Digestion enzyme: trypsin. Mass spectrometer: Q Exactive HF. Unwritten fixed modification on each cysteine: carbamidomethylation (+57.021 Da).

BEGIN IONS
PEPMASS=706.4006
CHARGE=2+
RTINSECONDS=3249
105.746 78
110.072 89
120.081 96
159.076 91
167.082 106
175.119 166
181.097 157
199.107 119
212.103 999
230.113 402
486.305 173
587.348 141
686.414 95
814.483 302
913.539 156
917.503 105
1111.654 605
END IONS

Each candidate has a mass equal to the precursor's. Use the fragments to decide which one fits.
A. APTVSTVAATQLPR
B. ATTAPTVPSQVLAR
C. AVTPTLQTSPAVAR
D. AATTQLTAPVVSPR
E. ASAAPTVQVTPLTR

Pick E, ASAAPTVQVTPLTR. Series b and y, matched ions: 1 for A, 1 for B, 1 for C, 1 for D and 9 for E.

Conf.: 99%
Peak annotations: 175.119 y1, 486.305 y4, 587.348 y5, 686.414 y6, 814.483 y7, 913.539 y8, 1111.654 y10, 159.076 b2, 230.113 b3, 212.103 b3-H2O, 181.097 int. PT-H2O, 199.107 int. PT